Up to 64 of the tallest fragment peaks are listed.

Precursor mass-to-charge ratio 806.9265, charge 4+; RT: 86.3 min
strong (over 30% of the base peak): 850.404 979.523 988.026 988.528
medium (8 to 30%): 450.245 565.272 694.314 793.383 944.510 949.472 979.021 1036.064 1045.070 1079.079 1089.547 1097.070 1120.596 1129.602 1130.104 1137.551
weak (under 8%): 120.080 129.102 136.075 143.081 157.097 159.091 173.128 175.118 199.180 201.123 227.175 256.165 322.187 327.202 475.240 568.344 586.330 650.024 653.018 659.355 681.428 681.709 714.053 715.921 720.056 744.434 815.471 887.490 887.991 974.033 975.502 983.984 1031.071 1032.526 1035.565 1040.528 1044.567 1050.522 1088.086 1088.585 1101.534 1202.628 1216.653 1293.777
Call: AALAQLLKLEELHLDDNSISTVGVEDGAFR (very strong, 99%)
Modified residues: none | Elemental formula: C141H230N38O48 | Theoretical neutral mass: 3223.6725 Da | Precursor mass error: +1.4 ppm | Share of listed intensity explained: 85% | Cleavages seen: 20 of 29 | Protein match: Leucine-rich repeat transmembrane protein FLRT2 (FLRT2, O43155) | Observed mass: 3223.677 Da | Order not fixed by the main ion series: Q5-L6, K8-L12, L14-D16, G27-A28
Fragment ions: 120.08: imm F, 129.10: internal VG-CO, 143.08: b2, 157.10: internal VG, 173.13: internal SI-CO, 175.12: y1, 199.18: internal LL-CO, 201.12: internal SI, 227.18: internal LL, 256.17: b3, 322.19: y2, 327.20: b4, 450.25: y4, 475.24: y9++, 565.27: y5, 568.34: b6, 681.43: b7, 694.31: y6, 715.92: b13++, 793.38: y7, 850.40: y8, 887.49: b16++, 887.99: b16++ iso1, 944.51: b17++, 949.47: y9, 979.02: b18-H2O++, 979.52: b18-NH3++, 988.03: b18++, 988.53: b18++ iso1, 1035.57: b19-H2O++, 1036.06: b19-NH3++, 1044.57: b19++, 1045.07: b19++ iso1, 1050.52: y10, 1079.08: b20-H2O++, 1088.09: b20++, 1088.59: b20++ iso1, 1129.60: b21-H2O++, 1130.10: b21-NH3++, 1137.55: y11, 1216.65: b23++, 1293.78: b12

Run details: Sample source (organism): Homo sapiens. The study asks how the lysosomal protein TMEM55B coordinates cellular responses to oxidative stress. GFP-tagged TMEM55B (wild type or the PPXY-motif mutant P66A) was immunoprecipitated from U2OS cells treated with or without sodium arsenite, and the interactors and ubiquitination sites of TMEM55B were identified by mass spectrometry. Conditions of this sample: strain: U2OS; material: cells; genotype: overexpression of TMEM55B-GFP; extract: GFP immunoprecipitation, gel bands. enzyme=trypsin. The mass spectrometer used was Orbitrap Fusion Lumos, with HCD as the fragmentation method.